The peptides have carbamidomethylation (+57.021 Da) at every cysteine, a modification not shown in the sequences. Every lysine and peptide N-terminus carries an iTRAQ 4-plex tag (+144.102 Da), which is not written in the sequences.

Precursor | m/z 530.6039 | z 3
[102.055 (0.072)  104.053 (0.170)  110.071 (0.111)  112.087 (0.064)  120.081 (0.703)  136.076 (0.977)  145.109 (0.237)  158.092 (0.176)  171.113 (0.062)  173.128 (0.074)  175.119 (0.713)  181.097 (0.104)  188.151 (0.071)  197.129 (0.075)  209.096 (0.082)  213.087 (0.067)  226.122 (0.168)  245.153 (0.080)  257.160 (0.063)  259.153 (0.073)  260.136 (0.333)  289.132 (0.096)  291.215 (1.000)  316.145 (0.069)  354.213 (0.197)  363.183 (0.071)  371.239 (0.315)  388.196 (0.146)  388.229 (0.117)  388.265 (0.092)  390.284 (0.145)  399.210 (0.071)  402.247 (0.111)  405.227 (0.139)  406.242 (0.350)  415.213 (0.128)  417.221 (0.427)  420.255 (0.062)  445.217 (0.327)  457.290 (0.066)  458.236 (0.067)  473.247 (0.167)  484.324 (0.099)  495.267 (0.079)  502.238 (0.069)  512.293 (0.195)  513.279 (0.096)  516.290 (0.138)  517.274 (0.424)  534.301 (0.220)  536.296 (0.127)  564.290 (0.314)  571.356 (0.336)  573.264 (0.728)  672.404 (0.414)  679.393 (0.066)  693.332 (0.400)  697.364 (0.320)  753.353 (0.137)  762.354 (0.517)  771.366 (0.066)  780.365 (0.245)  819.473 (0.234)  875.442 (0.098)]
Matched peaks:
  291.215 y1
  136.076 immonium Y
  120.081 immonium F
  762.354 b6-H2O
  417.221 b3
  517.274 y3-NH3
  693.332 b5
  406.242 y2
  697.364 y4
  564.290 b4
  780.365 b6
  145.109 cleaved tag
  534.301 y3
  516.290 y3-H2O
  536.296 a4
  388.229 y2-H2O
  875.442 b7-H2O
  259.153 b1
  102.055 immonium E
  399.210 b3-H2O
Best match: NSAFESLYQDK
Reliability: almost certain
Mods: only the fixed ones
Formula: C65[13C]6H108N16[15N]2O23
Calculated mass: 1588.7977 Da
Matched intensity: 49%
Bonds covered: 9 of 10
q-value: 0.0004
From protein: U5 small nuclear ribonucleoprotein 200 kDa helicase (Snrnp200, Q6P4T2)
Location: 1314-1324
Observed mass: 1588.790 Da
Order not shown by the fragments: S2-A3

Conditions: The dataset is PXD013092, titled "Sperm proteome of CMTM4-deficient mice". The sample was taken from Mus musculus. Conditions of this sample: material: sperm; itraq mix: Cmtm4 knockout and wild type. The peptides come from proteins digested with trypsin. The instrument was Q Exactive.